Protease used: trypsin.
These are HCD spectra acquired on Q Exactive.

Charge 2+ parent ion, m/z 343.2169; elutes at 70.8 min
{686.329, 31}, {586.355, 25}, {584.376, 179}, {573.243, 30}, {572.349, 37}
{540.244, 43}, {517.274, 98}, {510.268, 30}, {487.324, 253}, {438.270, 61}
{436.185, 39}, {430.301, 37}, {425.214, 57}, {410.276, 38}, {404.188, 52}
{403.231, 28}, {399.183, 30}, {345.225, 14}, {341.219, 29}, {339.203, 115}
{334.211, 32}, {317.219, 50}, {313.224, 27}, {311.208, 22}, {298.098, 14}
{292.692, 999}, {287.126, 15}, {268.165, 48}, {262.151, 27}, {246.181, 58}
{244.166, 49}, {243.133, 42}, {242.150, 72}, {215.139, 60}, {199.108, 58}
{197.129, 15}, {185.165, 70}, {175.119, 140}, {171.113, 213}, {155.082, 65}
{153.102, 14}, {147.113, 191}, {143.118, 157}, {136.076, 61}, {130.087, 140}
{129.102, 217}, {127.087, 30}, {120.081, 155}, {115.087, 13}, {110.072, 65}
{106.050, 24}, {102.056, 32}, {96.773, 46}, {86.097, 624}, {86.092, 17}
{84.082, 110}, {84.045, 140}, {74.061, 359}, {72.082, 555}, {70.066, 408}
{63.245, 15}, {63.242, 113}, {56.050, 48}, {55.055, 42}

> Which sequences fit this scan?
TPGLAVK, 99%

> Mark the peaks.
{"y1": 147.113, "y2": 246.181, "y3": 317.219, "y4": 430.301, "y5": 487.324, "y5^2": 244.166, "y6": 584.376, "y6^2": 292.692, "b2": 199.108, "y1-H2O": 129.102, "y1-NH3": 130.087, "a1": 74.061, "a2": 171.113, "precursor-H2O^2": 334.211, "internal-PG-CO": 127.087, "internal-PG": 155.082, "internal-GLA": 242.150, "internal-PGL": 268.165, "internal-PGLA": 339.203, "internal-GLAV": 341.219, "internal-PGLAV": 438.270, "P immonium": 70.066, "V immonium": 72.082, "K-NH3 immonium": 84.082, "L/I immonium": 86.097}

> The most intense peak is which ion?
The annotation at m/z 292.692 is y6^2, which stands for the last 6 residues (PGLAVK), charge 2+.

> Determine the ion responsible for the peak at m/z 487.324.
That peak, m/z 487.324, is y5: the last 5 residues (GLAVK), charge 1+.

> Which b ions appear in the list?
b2.

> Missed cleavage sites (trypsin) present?
Count: 0.